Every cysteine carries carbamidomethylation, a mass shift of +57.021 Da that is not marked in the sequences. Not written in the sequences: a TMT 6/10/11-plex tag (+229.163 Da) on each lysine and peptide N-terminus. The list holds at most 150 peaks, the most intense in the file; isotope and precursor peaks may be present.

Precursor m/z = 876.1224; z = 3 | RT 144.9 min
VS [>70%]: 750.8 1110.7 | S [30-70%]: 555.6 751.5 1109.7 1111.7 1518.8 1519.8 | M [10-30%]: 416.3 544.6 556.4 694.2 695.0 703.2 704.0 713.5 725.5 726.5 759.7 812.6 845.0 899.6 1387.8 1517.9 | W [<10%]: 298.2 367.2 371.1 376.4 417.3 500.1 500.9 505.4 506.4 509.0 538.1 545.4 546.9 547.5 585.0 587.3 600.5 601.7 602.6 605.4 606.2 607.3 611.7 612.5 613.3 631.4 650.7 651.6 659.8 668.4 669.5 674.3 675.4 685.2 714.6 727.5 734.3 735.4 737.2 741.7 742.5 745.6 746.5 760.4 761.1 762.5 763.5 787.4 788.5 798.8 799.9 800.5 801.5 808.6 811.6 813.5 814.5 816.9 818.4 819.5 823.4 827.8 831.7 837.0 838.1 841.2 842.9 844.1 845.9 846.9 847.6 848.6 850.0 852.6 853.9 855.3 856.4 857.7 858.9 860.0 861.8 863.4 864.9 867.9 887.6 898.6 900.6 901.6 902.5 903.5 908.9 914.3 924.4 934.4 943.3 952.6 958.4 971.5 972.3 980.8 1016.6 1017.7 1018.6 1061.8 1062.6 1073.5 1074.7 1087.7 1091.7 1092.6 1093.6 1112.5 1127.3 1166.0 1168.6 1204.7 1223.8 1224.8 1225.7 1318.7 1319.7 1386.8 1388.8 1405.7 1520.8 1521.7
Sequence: SVPSISSEADDSIPLSSGYEK (0.99)
Bonds covered: 14 of 20
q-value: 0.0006
Protein match: Lysine-specific demethylase 4C (KDM4C, Q9H3R0)
Location: 476-496
Measured neutral mass: 2625.345 Da
Order taken from the database: S1-V2, P3-S4, I5-S6, D10-S12, P14-L15
Ions assigned:
750.8	b13-H2O²⁺
1109.7	y8
555.6	y8²⁺
703.2	b12²⁺
1517.9	b13
416.3	b2
725.5	y4
759.7	b13²⁺
899.6	y6
812.6	y5
544.6	b9²⁺
864.9	b15²⁺
505.4	y2
376.4	y1
668.4	y3
417.3	b2 iso1
1016.6	b8
800.5	b6
1091.7	y8-H2O
887.6	b7
600.5	b4
1087.7	b9

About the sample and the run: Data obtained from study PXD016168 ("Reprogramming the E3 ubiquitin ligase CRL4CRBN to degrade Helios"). The biological material was derived from Homo sapiens. Conditions of this sample: run type: fraction series; strain: Jurkat; material: cells; health: T-cell acute lymphoblastic leukemia cell line; time: 4 hours; tmt channels: vehicle (DMSO) x3, ALV1 1 µM, ALV2 1 µM; fraction: 19. Proteins were digested with trypsin. Instrument: Orbitrap Fusion Lumos; fragmentation: CID. Fragments were measured at unit resolution, so match them within 0.5 m/z.